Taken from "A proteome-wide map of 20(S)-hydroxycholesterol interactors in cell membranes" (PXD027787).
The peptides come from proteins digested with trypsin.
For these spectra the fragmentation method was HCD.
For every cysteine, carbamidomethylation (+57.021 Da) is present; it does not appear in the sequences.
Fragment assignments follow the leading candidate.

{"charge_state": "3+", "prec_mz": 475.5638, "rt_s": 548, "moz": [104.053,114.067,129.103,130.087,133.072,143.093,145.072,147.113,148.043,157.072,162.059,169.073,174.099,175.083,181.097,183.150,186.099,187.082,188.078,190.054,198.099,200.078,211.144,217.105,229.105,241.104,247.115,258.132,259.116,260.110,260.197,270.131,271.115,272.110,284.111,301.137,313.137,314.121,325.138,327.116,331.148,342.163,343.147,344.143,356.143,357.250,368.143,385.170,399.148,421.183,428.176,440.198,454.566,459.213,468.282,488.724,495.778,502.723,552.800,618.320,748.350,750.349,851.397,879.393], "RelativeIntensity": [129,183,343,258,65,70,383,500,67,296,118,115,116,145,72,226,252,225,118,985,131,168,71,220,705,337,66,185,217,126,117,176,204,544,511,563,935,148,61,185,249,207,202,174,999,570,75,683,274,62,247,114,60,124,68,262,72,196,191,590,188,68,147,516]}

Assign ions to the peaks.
{"147.113": "y(1) +K", "260.197": "y(2) +L", "357.250": "y(3) +P", "495.778": "y(9)^2", "552.800": "y(10)^2 +N", "618.320": "y(11)^2 +M", "190.054": "b(1) +[Acetyl]-M[Oxidation]", "129.103": "y(1)-H2O", "130.087": "y(1)-NH3", "468.282": "y(4)-H2O", "162.059": "a(1)", "421.183": "internal PGHE", "459.213": "internal MNGR", "104.053": "imm. M"}

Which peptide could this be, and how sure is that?
[Acetyl]-M[Oxidation]MNGRPGHEPLK, 0.98

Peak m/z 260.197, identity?
The annotation at m/z 260.197 is y(2), which stands for the last 2 residues (LK), charge 1+.

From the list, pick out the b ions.
b1.

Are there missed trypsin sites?
Zero.

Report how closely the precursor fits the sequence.
Theory gives m/z 475.5640; the error is then -0.3 ppm.